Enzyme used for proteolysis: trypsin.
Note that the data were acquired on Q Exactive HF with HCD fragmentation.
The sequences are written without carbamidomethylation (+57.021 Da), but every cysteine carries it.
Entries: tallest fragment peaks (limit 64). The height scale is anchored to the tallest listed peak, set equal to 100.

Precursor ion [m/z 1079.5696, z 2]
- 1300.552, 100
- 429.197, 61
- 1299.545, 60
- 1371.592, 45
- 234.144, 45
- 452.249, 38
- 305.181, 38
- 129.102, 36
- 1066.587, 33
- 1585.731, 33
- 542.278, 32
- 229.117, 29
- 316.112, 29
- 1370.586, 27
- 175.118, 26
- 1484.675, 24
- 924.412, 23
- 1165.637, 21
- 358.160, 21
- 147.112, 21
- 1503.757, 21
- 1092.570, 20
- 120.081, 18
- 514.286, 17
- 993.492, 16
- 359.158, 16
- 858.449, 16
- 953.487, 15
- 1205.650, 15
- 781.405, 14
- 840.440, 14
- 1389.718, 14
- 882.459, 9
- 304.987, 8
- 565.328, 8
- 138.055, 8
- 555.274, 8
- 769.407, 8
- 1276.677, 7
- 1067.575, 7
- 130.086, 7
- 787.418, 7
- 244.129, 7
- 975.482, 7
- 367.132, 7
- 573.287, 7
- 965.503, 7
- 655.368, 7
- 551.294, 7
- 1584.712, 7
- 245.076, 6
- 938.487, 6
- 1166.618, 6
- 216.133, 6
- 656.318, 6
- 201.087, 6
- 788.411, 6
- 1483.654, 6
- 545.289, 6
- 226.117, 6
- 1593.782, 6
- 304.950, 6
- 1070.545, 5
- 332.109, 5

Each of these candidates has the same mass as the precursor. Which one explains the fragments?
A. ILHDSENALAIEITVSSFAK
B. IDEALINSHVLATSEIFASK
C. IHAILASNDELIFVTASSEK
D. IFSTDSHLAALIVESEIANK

B. Number of matched b and y ions: 5 for A, 24 for B, 1 for C and 1 for D.

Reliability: firm, 99%
Ions assigned: 120.081: immonium F, 129.102: y1-H2O, 130.086: y1-NH3, 147.112: y1, 201.087: int(EA), 216.133: y2-H2O, 229.117: b2, 234.144: y2, 245.076: int(DE), 305.181: y3, 316.112: int(DEA), 358.160: b3, 429.197: b4, 452.249: y4, 514.286: a5, 542.278: b5, 565.328: y5, 655.368: b6, 769.407: b7, 781.405: y7, 788.411: b15-H2O++, 882.459: y8, 953.487: y9, 965.503: y18++, 975.482: b9-H2O, 993.492: b9, 1066.587: y10, 1092.570: b10, 1165.637: y11, 1205.650: b11, 1276.677: b12, 1389.718: y13, 1503.757: y14, 1593.782: b15
Likely co-fragmented peptide: KDDTLTLAPYDACWNAFR, 2+, precursor 1079.00. Ions: 175.118: y1, 244.129: b2, 359.158: b3, 573.287: b5, 787.418: b7, 858.449: b8, 924.412: y7, 1299.545: y10, 1370.586: y11, 1584.712: y13